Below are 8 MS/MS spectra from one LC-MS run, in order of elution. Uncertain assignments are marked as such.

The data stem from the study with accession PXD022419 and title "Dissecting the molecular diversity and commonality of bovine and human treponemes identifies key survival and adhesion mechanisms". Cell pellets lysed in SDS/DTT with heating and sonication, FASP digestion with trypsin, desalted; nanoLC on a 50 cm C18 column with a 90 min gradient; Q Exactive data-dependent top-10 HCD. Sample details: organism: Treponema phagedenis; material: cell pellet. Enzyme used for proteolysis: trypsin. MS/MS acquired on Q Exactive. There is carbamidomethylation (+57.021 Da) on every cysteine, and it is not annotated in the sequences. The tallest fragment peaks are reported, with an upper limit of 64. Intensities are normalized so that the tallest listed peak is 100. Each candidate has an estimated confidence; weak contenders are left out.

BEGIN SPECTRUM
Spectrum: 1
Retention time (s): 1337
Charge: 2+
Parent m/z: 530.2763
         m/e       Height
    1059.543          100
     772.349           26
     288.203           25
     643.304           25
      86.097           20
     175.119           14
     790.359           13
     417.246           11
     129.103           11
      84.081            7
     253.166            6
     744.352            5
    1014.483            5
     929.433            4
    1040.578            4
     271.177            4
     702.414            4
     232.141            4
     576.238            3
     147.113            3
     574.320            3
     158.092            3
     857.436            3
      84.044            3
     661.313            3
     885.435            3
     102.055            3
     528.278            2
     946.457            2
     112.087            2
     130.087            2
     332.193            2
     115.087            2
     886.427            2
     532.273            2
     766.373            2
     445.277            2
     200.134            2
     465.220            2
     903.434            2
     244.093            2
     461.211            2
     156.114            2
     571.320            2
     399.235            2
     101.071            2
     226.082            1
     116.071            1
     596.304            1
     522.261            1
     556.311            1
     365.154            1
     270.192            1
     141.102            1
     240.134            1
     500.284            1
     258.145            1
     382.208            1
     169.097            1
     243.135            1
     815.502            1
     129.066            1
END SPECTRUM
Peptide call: LREEDELR 99%
Mass error: +2.3 ppm
Backbone bonds with an ion: 7 of 7
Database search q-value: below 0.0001
Source protein: Flagellar M-ring protein (fliF, A0A0B7GQF1)
Location: 502-509
Residues whose order the peaks leave open: none
Peak identities: 84.044 [imm(E-H2O)]; 86.097 [imm(L/I)]; 102.055 [imm(E)]; 112.087 [imm(R-NH3)]; 158.092 [y1-NH3]; 175.119 [y1]; 243.135 [int(EL)]; 253.166 [b2-NH3]; 270.192 [b2]; 271.177 [y2-NH3]; 288.203 [y2]; 382.208 [b3-NH3]; 399.235 [b3]; 417.246 [y3]; 465.220 [y7-NH3++]; 500.284 [a4]; 528.278 [b4]; 532.273 [y4]; 643.304 [b5]; 661.313 [y5]; 744.352 [a6]; 772.349 [b6]; 790.359 [y6]; 857.436 [a7]; 885.435 [b7]; 929.433 [y7-NH3]; 946.457 [y7]; 1059.543 [parent]

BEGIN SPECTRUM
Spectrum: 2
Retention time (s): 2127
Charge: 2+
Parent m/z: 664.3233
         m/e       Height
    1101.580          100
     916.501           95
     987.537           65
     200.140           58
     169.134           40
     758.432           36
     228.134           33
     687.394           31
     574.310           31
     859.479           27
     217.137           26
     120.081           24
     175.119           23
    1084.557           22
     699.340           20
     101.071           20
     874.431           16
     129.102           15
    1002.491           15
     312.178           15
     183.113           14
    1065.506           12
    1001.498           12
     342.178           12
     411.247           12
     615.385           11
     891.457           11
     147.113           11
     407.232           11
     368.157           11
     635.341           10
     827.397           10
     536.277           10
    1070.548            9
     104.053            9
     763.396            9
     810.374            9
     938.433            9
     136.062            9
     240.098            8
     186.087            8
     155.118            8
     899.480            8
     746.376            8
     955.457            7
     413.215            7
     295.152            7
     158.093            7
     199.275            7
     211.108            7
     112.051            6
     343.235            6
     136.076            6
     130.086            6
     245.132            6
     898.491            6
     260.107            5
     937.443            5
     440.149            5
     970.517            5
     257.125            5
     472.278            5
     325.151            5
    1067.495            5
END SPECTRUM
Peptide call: LMQQQYEM(ox)LK 90%
Mass error: +0.6 ppm
Backbone bonds with an ion: 7 of 9
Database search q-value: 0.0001
Source protein: Efflux RND transporter periplasmic adaptor subunit (FUT82_12195, A0A0B7GRZ7)
Location: 132-141
Residues whose order the peaks leave open: L1-M2, M8-L9
Peak identities: 101.071 [imm(Q)]; 104.053 [imm(M)]; 129.102 [y1-H2O]; 130.086 [y1-NH3]; 136.076 [imm(Y)]; 147.113 [y1]; 217.137 [a2]; 245.132 [b2]; 343.235 [y3-CH4SO]; 407.232 [y3]; 472.278 [y4-CH4SO]; 536.277 [y4]; 635.341 [y5-CH4SO]; 699.340 [y5]; 763.396 [y6-CH4SO]; 810.374 [y6-NH3]; 827.397 [y6]; 891.457 [y7-CH4SO]; 937.443 [y7-H2O]; 938.433 [y7-NH3]; 955.457 [y7]; 1065.506 [y8-H2O]

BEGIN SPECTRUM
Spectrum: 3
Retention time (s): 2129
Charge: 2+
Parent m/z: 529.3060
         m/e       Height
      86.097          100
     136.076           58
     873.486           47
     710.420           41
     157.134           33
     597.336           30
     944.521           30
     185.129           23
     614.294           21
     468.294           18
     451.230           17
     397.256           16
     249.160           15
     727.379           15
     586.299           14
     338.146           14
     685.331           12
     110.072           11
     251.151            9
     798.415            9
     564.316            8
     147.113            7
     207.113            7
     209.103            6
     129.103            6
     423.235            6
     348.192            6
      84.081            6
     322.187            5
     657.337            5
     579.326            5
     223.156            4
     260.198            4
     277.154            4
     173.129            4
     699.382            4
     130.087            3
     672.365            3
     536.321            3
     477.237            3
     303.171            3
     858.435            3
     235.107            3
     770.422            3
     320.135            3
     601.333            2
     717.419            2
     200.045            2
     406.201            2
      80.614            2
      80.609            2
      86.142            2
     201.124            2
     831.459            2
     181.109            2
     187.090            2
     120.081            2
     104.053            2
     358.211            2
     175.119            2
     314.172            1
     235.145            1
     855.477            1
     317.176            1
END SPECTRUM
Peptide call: IAYLEAHIK 99%
Mass error: +0.6 ppm
Backbone bonds with an ion: 8 of 8
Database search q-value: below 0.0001
Source protein: 6-phospho-beta-glucosidase (bglA, A0A0B7GVP2)
Location: 396-404
Residues whose order the peaks leave open: none
Peak identities: 84.081 [imm(K-NH3)]; 86.097 [imm(L/I)]; 110.072 [imm(H)]; 129.103 [y1-H2O]; 130.087 [y1-NH3]; 136.076 [imm(Y)]; 147.113 [y1]; 157.134 [a2]; 181.109 [int(AH-CO)]; 185.129 [b2]; 207.113 [int(AY-CO)]; 209.103 [int(AH)]; 223.156 [int(HI-CO)]; 235.107 [int(AY)]; 249.160 [int(YL-CO)]; 251.151 [int(HI)]; 260.198 [y2]; 277.154 [int(YL)]; 314.172 [int(LEA)]; 320.135 [int(EAH-H2O)]; 322.187 [int(AHI)]; 338.146 [int(EAH)]; 348.192 [b3]; 397.256 [y3]; 406.201 [int(YLE)]; 451.230 [int(LEAH)]; 468.294 [y4]; 477.237 [int(AYLE)]; 579.326 [y5-H2O]; 597.336 [y5]; 710.420 [y6]; 770.422 [a7]; 798.415 [b7]; 855.477 [y7-H2O]; 873.486 [y7]; 944.521 [y8]

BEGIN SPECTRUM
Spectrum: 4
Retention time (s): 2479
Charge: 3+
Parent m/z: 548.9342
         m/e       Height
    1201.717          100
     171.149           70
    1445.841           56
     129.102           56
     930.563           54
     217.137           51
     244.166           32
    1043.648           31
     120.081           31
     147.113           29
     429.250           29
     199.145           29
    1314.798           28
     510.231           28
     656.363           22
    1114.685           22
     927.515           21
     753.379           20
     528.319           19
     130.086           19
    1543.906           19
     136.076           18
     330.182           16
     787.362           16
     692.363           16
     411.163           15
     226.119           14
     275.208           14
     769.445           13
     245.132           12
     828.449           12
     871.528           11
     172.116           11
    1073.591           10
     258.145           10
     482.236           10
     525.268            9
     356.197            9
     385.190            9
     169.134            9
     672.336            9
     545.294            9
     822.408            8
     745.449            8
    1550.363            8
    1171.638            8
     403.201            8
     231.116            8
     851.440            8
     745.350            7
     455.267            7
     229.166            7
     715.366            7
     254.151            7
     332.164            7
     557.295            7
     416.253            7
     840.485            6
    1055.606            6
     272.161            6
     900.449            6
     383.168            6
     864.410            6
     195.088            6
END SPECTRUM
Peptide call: DKNSSVNIDFSYQK 90%
Mass error: +1.0 ppm
Backbone bonds with an ion: 5 of 13
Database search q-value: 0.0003
Residues whose order the peaks leave open: D1-N7, S11-Q13
Peak identities: 120.081 [imm(F)]; 129.102 [y1-H2O]; 130.086 [y1-NH3]; 136.076 [imm(Y)]; 147.113 [y1]; 226.119 [b2-H2O]; 258.145 [y2-NH3]; 330.182 [a3]; 525.268 [y4]; 672.336 [y5]; 745.350 [b7]; 787.362 [y6]; 900.449 [y7]
Probably co-isolated: SEGHVPLTEFETAPK, 3+, precursor 547.94. Ions: 244.166 [y2]; 411.163 [b4]; 416.253 [y4]; 510.231 [b5]; 545.294 [y5]; 692.363 [y6]

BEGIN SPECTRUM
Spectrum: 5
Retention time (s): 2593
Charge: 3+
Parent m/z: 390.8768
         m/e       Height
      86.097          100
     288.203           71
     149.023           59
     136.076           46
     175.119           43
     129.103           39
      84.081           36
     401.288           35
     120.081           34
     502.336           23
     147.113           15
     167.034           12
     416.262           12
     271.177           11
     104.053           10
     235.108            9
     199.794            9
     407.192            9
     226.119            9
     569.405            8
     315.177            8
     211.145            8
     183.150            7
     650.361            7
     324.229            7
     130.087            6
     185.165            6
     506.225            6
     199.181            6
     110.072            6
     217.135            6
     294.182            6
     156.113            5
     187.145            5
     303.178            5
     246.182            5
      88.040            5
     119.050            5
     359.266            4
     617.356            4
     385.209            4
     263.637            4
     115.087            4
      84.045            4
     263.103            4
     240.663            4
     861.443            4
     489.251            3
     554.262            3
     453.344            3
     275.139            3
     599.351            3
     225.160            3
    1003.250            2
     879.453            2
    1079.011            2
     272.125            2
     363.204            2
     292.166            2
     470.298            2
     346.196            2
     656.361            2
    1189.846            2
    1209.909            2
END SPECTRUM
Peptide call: YKDFDTILR 99%
Mass error: +0.4 ppm
Backbone bonds with an ion: 7 of 8
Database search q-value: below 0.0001
Residues whose order the peaks leave open: Y1-K2
Peak identities: 84.081 [imm(K-NH3)]; 86.097 [imm(L/I)]; 88.040 [imm(D)]; 120.081 [imm(F)]; 136.076 [imm(Y)]; 175.119 [y1]; 235.108 [int(DF-CO)]; 263.103 [int(DF)]; 271.177 [y2-NH3]; 275.139 [b2-NH3]; 288.203 [y2]; 292.166 [b2]; 401.288 [y3]; 407.192 [b3]; 502.336 [y4]; 506.225 [int(KDFD)]; 554.262 [b4]; 599.351 [y5-H2O]; 861.443 [y7-H2O]; 879.453 [y7]

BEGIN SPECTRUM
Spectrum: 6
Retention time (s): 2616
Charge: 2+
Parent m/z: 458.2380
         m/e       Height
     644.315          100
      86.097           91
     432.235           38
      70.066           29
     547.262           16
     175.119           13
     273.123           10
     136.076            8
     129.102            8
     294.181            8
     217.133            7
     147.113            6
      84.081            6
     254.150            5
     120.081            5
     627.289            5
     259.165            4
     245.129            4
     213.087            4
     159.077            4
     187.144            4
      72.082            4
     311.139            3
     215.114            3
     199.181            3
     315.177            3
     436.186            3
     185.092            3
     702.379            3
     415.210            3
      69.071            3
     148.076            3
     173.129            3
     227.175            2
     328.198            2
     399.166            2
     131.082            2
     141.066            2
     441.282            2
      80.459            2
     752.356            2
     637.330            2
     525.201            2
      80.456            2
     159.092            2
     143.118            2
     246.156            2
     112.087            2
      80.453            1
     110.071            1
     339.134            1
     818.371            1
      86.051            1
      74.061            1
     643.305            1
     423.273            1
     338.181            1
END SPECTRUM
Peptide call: ASIPDWAR 99%
Mass error: +0.5 ppm
Backbone bonds with an ion: 6 of 7
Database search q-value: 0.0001
Residues whose order the peaks leave open: A1-S2
Peak identities: 70.066 [imm(P)]; 86.097 [imm(L/I)]; 112.087 [imm(R-NH3)]; 131.082 [a2]; 141.066 [b2-H2O]; 159.077 [b2]; 159.092 [imm(W)]; 175.119 [y1]; 185.092 [int(PD-CO)]; 213.087 [int(PD)]; 246.156 [y2]; 254.150 [b3-H2O]; 399.166 [int(PDW)]; 415.210 [y3-NH3]; 432.235 [y3]; 547.262 [y4]; 627.289 [y5-NH3]; 644.315 [y5]

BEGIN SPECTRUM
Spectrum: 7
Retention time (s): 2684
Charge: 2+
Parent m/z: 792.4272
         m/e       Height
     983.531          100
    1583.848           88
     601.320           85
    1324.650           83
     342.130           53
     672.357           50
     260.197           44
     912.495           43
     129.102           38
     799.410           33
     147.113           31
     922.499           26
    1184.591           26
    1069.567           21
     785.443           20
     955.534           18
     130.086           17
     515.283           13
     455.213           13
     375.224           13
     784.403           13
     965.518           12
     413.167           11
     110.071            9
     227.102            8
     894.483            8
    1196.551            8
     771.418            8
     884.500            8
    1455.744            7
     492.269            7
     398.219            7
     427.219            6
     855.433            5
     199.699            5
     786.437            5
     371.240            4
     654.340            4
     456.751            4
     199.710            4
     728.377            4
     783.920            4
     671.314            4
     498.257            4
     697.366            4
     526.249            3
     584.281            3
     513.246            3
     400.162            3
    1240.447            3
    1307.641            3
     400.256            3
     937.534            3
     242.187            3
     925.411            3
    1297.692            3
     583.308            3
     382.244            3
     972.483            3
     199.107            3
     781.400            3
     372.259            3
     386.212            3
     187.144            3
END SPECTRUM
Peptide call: KGTIDFHLAPEDLK 99%
Mass error: +2.7 ppm
Backbone bonds with an ion: 10 of 13
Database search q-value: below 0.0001
Source protein: Lipoprotein (FUT82_06000, A0A0B7GR82)
Location: 116-129
Residues whose order the peaks leave open: G2-I4, P10-E11
Peak identities: 110.071 [imm(H)]; 129.102 [y1-H2O]; 130.086 [y1-NH3]; 147.113 [y1]; 199.107 [int(PE-CO)]; 227.102 [int(PE)]; 242.187 [y2-H2O]; 260.197 [y2]; 342.130 [int(PED)]; 372.259 [a4]; 375.224 [y3]; 382.244 [b4-H2O]; 398.219 [int(FHL)]; 400.162 [int(DFH)]; 400.256 [b4]; 413.167 [int(APED)]; 455.213 [int(PEDL)]; 456.751 [b8++]; 492.269 [b9++]; 498.257 [b5-NH3]; 513.246 [int(IDFH)]; 515.283 [b5]; 583.308 [y5-H2O]; 601.320 [y5]; 654.340 [y6-H2O]; 672.357 [y6]; 728.377 [y13++]; 771.418 [a7]; 781.400 [b7-H2O]; 785.443 [y7]; 799.410 [b7]; 884.500 [a8]; 894.483 [b8-H2O]; 912.495 [b8]; 922.499 [y8]; 955.534 [a9]; 965.518 [b9-H2O]; 983.531 [b9]; 1069.567 [y9]; 1184.591 [y10]; 1324.650 [b12]; 1455.744 [y13]; 1583.848 [parent]

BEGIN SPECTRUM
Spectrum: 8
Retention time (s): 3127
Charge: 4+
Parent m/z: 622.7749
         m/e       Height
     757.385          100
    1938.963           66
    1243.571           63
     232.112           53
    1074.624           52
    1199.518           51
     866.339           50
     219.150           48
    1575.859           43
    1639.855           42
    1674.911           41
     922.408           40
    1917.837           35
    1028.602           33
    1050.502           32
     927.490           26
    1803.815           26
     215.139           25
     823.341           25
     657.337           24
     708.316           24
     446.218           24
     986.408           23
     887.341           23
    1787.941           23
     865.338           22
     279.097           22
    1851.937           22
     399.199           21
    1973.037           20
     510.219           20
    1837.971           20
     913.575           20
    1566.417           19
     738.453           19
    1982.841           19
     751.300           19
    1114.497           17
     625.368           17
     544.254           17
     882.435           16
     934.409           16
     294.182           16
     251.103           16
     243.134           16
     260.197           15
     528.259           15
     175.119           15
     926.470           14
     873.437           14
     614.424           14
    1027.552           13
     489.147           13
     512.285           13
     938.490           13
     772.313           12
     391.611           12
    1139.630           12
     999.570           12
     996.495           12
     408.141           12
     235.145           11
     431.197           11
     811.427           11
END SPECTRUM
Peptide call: FVCVDGPEFDAHKVDFDGM(ox)MR 50% or FVCVDGPEFDAHKVDFDGMM(ox)R 40%
The peaks do not settle the modification site.
Source protein: Sulfide dehydrogenase subunit beta (sudB, A0A0B7GTU7)
Location: 236-256
Peak identities (top candidate): 175.119 [y1]; 219.150 [a2]; 446.218 [y4-CH4SO]; 510.219 [y4]; 708.316 [y6-CH4SO]; 772.313 [y6]; 823.341 [y7-CH4SO]; 887.341 [y7]; 922.408 [y8-CH4SO]; 934.409 [y16++]; 986.408 [y8]; 1050.502 [y9-CH4SO]; 1114.497 [y9]; 1803.815 [y16-CH4SO]; 1982.841 [y17]
Probably co-isolated: YDELEYGSVNDKPLKAELEFK, 4+, precursor 622.56. Ions: 279.097 [b2]; 294.182 [y2]; 408.141 [b3]; 1074.624 [y9]; 1674.911 [y15]; 1837.971 [y16]